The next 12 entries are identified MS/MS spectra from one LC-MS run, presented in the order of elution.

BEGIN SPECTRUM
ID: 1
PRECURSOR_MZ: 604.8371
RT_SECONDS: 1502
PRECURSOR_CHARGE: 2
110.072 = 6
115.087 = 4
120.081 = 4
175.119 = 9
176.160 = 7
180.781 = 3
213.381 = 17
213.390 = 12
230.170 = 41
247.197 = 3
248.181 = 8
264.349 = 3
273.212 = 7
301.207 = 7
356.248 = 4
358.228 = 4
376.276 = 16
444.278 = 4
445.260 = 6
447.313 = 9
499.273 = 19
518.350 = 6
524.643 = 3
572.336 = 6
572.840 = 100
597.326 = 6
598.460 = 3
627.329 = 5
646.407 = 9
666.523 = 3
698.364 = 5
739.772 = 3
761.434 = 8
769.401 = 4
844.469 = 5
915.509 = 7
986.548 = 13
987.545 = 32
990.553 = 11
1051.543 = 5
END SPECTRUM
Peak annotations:
m/z 376.276: y1+ +K[+229.1629]
m/z 447.313: y2+ +A
m/z 518.350: y3+ +A
m/z 646.407: y4+ +Q
m/z 761.434: y5+ +D
m/z 301.207: b1+ +[+229.1629]-A
m/z 844.469: y6-CH4SO+
m/z 499.273: b3-CH4SO+
m/z 627.329: b4-CH4SO+
m/z 698.364: b5-CH4SO+
m/z 769.401: b6-CH4SO+
m/z 273.212: a1+
m/z 572.840: p-CH4SO++
m/z 230.170: cleaved tag
Likeliest peptide: [+229.1629]-AM[+15.9949]DQAAK[+229.1629] - fairly confident, 90%
Molecular formula: C45[13C]8H91N11[15N]2O16S | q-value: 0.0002

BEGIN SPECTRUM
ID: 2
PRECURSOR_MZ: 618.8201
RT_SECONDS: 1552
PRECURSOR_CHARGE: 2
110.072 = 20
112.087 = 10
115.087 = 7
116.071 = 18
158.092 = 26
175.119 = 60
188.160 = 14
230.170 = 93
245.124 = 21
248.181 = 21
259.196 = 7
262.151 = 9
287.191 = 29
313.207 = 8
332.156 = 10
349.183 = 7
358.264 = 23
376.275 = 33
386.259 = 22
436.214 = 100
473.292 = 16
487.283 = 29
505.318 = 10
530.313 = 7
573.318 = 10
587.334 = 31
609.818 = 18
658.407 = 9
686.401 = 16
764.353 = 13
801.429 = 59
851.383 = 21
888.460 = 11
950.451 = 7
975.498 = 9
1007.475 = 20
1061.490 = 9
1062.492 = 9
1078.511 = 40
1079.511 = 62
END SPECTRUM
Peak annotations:
m/z 175.119: y1+ +R
m/z 262.151: y2+ +S
m/z 349.183: y3+ +S
m/z 436.214: y4+ +S
m/z 764.353: y8+
m/z 851.383: y9+ +S
m/z 950.451: y10+ +V
m/z 287.191: b1+ +[+229.1629]-G
m/z 386.259: b2+ +V
m/z 473.292: b3+ +S
m/z 530.313: b4+ +G
m/z 587.334: b5+ +G
m/z 686.401: b6+ +V
m/z 801.429: b7+ +D
m/z 888.460: b8+ +S
m/z 975.498: b9+ +S
m/z 158.092: y1-NH3+
m/z 245.124: y2-NH3+
m/z 332.156: y3-NH3+
m/z 259.196: a1+
m/z 358.264: a2+
m/z 658.407: a6+
m/z 609.818: p-H2O++
m/z 112.087: R-NH3 immonium
m/z 230.170: cleaved tag
Likeliest peptide: [+229.1629]-GVSGGVDSSSR - confident, 99%
Molecular formula: C46[13C]4H86N15[15N]O20 | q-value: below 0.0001

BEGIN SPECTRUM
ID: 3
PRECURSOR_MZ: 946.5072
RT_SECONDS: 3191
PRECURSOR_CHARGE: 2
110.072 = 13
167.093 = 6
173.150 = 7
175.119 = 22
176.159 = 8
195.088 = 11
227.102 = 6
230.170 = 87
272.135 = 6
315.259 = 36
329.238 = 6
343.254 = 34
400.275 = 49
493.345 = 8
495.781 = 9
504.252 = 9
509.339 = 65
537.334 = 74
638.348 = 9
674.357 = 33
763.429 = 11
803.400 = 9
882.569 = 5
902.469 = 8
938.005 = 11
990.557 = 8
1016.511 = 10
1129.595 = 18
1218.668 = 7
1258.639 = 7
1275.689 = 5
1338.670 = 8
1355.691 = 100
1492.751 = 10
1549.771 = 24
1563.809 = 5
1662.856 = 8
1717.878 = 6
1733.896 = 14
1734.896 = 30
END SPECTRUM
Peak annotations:
m/z 175.119: y1+ +R
m/z 504.252: y5+
m/z 674.357: y7+ +GI
m/z 803.400: y8+ +E
m/z 902.469: y9+ +V
m/z 1016.511: y10+ +N
m/z 1129.595: y11+ +L
m/z 1258.639: y12+ +E
m/z 1355.691: y13+ +P
m/z 1492.751: y14+ +H
m/z 1549.771: y15+ +G
m/z 343.254: b1+ +[+229.1629]-I
m/z 400.275: b2+ +G
m/z 537.334: b3+ +H
m/z 763.429: b5+ +PE
m/z 990.557: b7+ +LN
m/z 1218.668: b9+ +VE
m/z 1275.689: b10+ +G
m/z 638.348: b10++
m/z 272.135: y2-NH3+
m/z 1338.670: y13-NH3+
m/z 315.259: a1+
m/z 509.339: a3+
m/z 938.005: p-NH3++
m/z 167.093: internal-GH-CO
m/z 195.088: internal-GH
m/z 227.102: internal-PE
m/z 110.072: H immonium
m/z 230.170: cleaved tag
Likeliest peptide: [+229.1629]-IGHPELNVEGIGASNR - confident, 99%
Molecular formula: C78[13C]4H135N24[15N]O26 | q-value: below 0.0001

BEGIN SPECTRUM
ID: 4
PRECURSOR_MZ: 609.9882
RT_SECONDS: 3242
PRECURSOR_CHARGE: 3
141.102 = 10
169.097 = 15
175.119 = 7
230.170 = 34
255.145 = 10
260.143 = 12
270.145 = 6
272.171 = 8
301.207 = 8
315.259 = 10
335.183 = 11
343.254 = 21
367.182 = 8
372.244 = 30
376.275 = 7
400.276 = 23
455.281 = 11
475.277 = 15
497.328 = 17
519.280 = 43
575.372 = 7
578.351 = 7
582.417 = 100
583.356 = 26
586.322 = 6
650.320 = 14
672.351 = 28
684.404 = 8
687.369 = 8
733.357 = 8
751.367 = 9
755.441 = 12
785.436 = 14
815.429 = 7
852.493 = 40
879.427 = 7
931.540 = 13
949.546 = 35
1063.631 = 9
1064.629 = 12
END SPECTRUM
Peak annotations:
m/z 175.119: y1+ +R
m/z 272.171: y2+ +P
m/z 583.356: y5+ +PTL
m/z 684.404: y6+ +T
m/z 755.441: y7+ +A
m/z 852.493: y8+ +P
m/z 949.546: y9+ +P
m/z 475.277: y9++
m/z 301.207: b1+ +[+229.1629]-A
m/z 372.244: b2+ +A
m/z 519.280: b3+ +M[+15.9949]
m/z 650.320: b4+ +M
m/z 751.367: b5+ +T
m/z 879.427: b6+ +Q
m/z 255.145: y2-NH3+
m/z 931.540: y9-H2O+
m/z 455.281: b3-CH4SO+
m/z 586.322: b4-CH4SO+
m/z 687.369: b5-CH4SO+
m/z 733.357: b5-H2O+
m/z 815.429: b6-CH4SO+
m/z 141.102: internal-PA-CO
m/z 169.097: internal-PA
m/z 270.145: internal-PAT
m/z 230.170: cleaved tag
Likeliest peptide: [+229.1629]-AAM[+15.9949]MTQPPATPTLPR - confident, 99%
Molecular formula: C76[13C]4H135N20[15N]O23S2 | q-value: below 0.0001

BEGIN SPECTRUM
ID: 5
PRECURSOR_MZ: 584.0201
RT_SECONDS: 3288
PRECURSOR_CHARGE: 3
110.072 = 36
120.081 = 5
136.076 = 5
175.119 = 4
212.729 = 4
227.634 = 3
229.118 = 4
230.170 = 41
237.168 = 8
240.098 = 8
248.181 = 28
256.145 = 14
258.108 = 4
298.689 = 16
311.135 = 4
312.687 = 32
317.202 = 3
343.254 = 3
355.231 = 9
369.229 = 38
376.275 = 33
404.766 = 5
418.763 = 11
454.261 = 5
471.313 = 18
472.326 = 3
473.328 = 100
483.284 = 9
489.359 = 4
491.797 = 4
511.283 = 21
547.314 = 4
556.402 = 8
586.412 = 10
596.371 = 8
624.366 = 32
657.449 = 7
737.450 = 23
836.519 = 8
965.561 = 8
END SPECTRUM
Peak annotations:
m/z 376.275: y1+ +K[+229.1629]
m/z 473.328: y2+ +P
m/z 237.168: y2++
m/z 586.412: y3+ +L
m/z 657.449: y4+ +A
m/z 317.202: b1+ +[+229.1629]-S
m/z 454.261: b2+ +H
m/z 227.634: b2++
m/z 511.283: b3+ +G
m/z 256.145: b3++
m/z 624.366: b4+ +L
m/z 312.687: b4++
m/z 737.450: b5+ +L
m/z 369.229: b5++
m/z 836.519: b6+ +V
m/z 418.763: b6++
m/z 965.561: b7+ +E
m/z 483.284: b7++
m/z 547.314: b8++ +Q
m/z 596.371: a4+
m/z 229.118: internal-VE
m/z 240.098: internal-EQ-H2O
m/z 258.108: internal-EQ
m/z 110.072: H immonium
m/z 230.170: cleaved tag
Likeliest peptide: [+229.1629]-SHGLLVEQALPK[+229.1629] - confident, 99%
Molecular formula: C74[13C]8H138N18[15N]2O21 | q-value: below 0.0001

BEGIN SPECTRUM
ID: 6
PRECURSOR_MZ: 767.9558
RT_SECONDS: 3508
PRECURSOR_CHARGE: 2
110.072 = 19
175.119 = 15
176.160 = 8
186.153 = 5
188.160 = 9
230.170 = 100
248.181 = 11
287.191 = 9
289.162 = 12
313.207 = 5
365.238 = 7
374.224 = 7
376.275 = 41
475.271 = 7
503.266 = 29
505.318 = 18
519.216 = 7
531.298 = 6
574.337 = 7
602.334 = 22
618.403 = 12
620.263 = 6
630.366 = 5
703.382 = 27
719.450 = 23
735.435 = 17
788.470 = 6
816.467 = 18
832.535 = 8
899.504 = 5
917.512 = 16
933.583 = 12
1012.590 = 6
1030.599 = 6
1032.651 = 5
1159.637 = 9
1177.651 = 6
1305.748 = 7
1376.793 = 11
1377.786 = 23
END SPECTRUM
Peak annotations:
m/z 376.275: y1+ +K[+229.1629]
m/z 505.318: y2+ +E
m/z 618.403: y3+ +I
m/z 719.450: y4+ +T
m/z 832.535: y5+ +I
m/z 933.583: y6+ +T
m/z 1032.651: y7+ +V
m/z 287.191: b1+ +[+229.1629]-G
m/z 374.224: b2+ +S
m/z 503.266: b3+ +E
m/z 602.334: b4+ +V
m/z 703.382: b5+ +T
m/z 816.467: b6+ +I
m/z 917.512: b7+ +T
m/z 1030.599: b8+ +I
m/z 1159.637: b9+ +E
m/z 899.504: b7-H2O+
m/z 1012.590: b8-H2O+
m/z 475.271: a3+
m/z 574.337: a4+
m/z 788.470: a6+
m/z 230.170: cleaved tag
Likeliest peptide: [+229.1629]-GSEVTITIEK[+229.1629] - confident, 99%
Molecular formula: C62[13C]8H121N13[15N]2O22 | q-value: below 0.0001

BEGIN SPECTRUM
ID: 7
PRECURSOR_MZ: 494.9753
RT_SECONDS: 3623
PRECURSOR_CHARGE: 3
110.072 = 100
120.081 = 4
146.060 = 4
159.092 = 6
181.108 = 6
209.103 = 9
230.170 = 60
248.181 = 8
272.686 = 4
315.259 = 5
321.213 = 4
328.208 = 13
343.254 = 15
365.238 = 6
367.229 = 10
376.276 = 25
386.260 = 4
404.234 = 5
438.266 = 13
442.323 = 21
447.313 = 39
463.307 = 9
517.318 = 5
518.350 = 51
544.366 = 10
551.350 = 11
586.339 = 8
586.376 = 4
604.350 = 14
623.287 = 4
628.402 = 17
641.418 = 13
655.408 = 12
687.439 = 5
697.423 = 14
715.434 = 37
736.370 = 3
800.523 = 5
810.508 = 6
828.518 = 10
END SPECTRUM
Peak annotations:
m/z 376.276: y1+ +K[+229.1629]
m/z 447.313: y2+ +A
m/z 518.350: y3+ +A
m/z 655.408: y4+ +H
m/z 328.208: y4++
m/z 343.254: b1+ +[+229.1629]-L
m/z 442.323: b2+ +V
m/z 628.402: b3+ +W
m/z 715.434: b4+ +S
m/z 828.518: b5+ +I
m/z 697.423: b4-H2O+
m/z 810.508: b5-H2O+
m/z 315.259: a1+
m/z 687.439: a4+
m/z 800.523: a5+
m/z 181.108: internal-HA-CO
m/z 209.103: internal-HA
m/z 110.072: H immonium
m/z 159.092: W immonium
m/z 230.170: cleaved tag
Likeliest peptide: [+229.1629]-LVWSIHAAK[+229.1629] - confident, 99%
Molecular formula: C65[13C]8H117N15[15N]2O15 | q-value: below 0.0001

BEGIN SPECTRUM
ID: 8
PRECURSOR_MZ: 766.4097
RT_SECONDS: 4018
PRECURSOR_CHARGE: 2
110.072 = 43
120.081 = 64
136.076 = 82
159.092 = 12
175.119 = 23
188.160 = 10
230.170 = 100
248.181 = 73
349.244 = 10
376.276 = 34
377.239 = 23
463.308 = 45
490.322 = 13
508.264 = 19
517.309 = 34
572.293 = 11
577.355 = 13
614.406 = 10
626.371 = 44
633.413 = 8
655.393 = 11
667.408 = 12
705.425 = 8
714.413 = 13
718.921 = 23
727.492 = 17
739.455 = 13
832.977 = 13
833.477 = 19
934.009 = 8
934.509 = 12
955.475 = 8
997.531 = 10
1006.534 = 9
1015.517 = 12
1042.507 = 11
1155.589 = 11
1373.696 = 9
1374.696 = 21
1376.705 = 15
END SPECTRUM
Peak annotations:
m/z 175.119: y1+ +R
m/z 517.309: y4+ +QLT
m/z 955.475: y7+ +HWD
m/z 1042.507: y8+ +S
m/z 1155.589: y9+ +L
m/z 377.239: b1+ +[+229.1629]-F
m/z 490.322: b2+ +L
m/z 577.355: b3+ +S
m/z 714.413: b4+ +H
m/z 1015.517: b6+ +WD
m/z 508.264: b6++
m/z 572.293: b7++ +Q
m/z 349.244: a1+
m/z 110.072: H immonium
m/z 120.081: F immonium
m/z 159.092: W immonium
m/z 230.170: cleaved tag
Likeliest peptide: [+229.1629]-FLSHWDQLTR - confident, 99%
Molecular formula: C68[13C]4H107N18[15N]O18 | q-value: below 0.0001

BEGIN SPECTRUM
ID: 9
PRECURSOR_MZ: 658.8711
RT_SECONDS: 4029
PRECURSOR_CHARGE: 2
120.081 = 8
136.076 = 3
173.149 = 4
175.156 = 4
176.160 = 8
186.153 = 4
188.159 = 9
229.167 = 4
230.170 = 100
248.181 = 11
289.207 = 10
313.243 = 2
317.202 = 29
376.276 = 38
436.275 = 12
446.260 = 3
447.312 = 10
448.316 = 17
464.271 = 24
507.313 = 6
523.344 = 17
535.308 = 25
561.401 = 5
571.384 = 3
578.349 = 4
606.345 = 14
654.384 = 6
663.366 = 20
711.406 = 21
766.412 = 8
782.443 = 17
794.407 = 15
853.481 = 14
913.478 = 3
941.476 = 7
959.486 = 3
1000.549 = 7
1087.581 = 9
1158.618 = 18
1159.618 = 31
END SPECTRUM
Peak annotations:
m/z 376.276: y1+ +K[+229.1629]
m/z 523.344: y2+ +F
m/z 654.384: y3+ +M
m/z 711.406: y4+ +G
m/z 782.443: y5+ +A
m/z 853.481: y6+ +A
m/z 1000.549: y7+ +F
m/z 317.202: b1+ +[+229.1629]-S
m/z 464.271: b2+ +F
m/z 535.308: b3+ +A
m/z 606.345: b4+ +A
m/z 663.366: b5+ +G
m/z 794.407: b6+ +M
m/z 941.476: b7+ +F
m/z 446.260: b2-H2O+
m/z 289.207: a1+
m/z 436.275: a2+
m/z 507.313: a3+
m/z 578.349: a4+
m/z 766.412: a6+
m/z 913.478: a7+
m/z 120.081: F immonium
m/z 230.170: cleaved tag
Likeliest peptide: [+229.1629]-SFAAGMFK[+229.1629] - confident, 99%
Molecular formula: C56[13C]8H99N11[15N]2O14S | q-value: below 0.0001

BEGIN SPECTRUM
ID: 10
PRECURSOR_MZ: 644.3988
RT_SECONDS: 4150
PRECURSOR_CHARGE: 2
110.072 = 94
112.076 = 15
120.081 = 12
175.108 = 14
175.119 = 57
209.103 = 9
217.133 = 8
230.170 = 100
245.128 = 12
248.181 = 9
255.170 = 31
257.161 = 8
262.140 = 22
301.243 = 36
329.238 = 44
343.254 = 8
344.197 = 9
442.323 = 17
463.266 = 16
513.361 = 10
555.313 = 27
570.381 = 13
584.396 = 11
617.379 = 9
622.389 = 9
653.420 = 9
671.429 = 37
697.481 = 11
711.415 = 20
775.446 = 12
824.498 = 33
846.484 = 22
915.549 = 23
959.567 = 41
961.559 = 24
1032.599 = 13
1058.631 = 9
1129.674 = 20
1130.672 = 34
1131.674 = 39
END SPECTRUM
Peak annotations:
m/z 175.119: y1+ +R
m/z 617.379: y5+
m/z 775.446: y7+ +GT
m/z 846.484: y8+ +A
m/z 959.567: y9+ +L
m/z 329.238: b1+ +[+229.1629]-V
m/z 442.323: b2+ +L
m/z 513.361: b3+ +A
m/z 570.381: b4+ +G
m/z 671.429: b5+ +T
m/z 915.549: b7+ +PF
m/z 257.161: y2-NH3+
m/z 653.420: b5-H2O+
m/z 301.243: a1+
m/z 344.197: internal-PFV
m/z 120.081: F immonium
m/z 230.170: cleaved tag
Likeliest peptide: [+229.1629]-VLAGTPFVVR - confident, 99%
Molecular formula: C58[13C]4H103N14[15N]O14 | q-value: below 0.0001

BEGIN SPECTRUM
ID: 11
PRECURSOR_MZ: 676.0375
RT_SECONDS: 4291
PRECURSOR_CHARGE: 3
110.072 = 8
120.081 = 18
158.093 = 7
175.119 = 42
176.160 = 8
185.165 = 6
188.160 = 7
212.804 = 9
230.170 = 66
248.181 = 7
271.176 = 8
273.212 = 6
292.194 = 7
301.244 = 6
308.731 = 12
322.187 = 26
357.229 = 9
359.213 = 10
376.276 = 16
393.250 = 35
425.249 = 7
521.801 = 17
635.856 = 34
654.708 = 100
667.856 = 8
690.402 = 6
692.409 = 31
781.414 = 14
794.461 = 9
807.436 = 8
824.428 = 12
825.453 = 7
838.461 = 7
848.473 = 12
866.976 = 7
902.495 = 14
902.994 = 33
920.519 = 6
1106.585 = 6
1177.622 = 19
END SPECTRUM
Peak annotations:
m/z 175.119: y1+ +R
m/z 692.409: y6+
m/z 807.436: y7+ +D
m/z 1177.622: y11+
m/z 825.453: y13++ +K[+229.1629]D
m/z 425.249: b3++ +[+229.1629]-M[+15.9949]K[+229.1629]D
m/z 920.519: b4+ +A
m/z 1106.585: b6+ +GE
m/z 667.856: b8++ +LD
m/z 158.093: y1-NH3+
m/z 271.176: y2-NH3+
m/z 654.708: p-CH4SO+++
m/z 120.081: F immonium
m/z 230.170: cleaved tag
Likeliest peptide: [+229.1629]-M[+15.9949]K[+229.1629]DAGELDFSGLLR - confident, 99%
Molecular formula: C83[13C]8H150N20[15N]2O27S | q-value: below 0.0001

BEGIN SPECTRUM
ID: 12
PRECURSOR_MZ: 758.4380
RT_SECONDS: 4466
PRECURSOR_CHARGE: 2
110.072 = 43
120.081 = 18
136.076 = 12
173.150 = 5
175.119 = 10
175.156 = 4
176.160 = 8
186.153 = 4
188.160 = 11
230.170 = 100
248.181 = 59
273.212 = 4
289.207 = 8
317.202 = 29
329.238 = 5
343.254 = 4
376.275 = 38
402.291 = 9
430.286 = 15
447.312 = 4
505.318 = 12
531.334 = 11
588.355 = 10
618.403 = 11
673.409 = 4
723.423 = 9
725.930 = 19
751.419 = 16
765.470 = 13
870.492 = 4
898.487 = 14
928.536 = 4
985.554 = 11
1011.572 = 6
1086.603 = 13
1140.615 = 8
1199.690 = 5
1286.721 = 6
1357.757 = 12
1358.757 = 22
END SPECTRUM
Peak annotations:
m/z 376.275: y1+ +K[+229.1629]
m/z 505.318: y2+ +E
m/z 618.403: y3+ +L
m/z 765.470: y4+ +F
m/z 928.536: y5+ +Y
m/z 985.554: y6+ +G
m/z 1086.603: y7+ +T
m/z 1199.690: y8+ +I
m/z 317.202: b1+ +[+229.1629]-S
m/z 430.286: b2+ +I
m/z 531.334: b3+ +T
m/z 588.355: b4+ +G
m/z 751.419: b5+ +Y
m/z 898.487: b6+ +F
m/z 1011.572: b7+ +L
m/z 1140.615: b8+ +E
m/z 289.207: a1+
m/z 402.291: a2+
m/z 723.423: a5+
m/z 870.492: a6+
m/z 120.081: F immonium
m/z 136.076: Y immonium
m/z 230.170: cleaved tag
Likeliest peptide: [+229.1629]-SITGYFLEK[+229.1629] - confident, 99%
Molecular formula: C66[13C]8H116N12[15N]2O19 | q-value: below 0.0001

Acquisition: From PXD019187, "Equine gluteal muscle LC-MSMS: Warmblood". Sample source (organism): Equus caballus. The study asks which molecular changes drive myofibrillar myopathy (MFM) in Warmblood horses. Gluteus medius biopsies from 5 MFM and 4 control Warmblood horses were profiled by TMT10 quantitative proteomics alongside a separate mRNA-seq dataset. Conditions of this sample: strain: Warmblood; material: gluteus medius muscle; mixed groups: myofibrillar myopathy and control horses in one TMT10 set; extract: RIPA buffer protein extract, tryptic peptides. Digestion enzyme: trypsin. Instrument of acquisition: Q Exactive HF.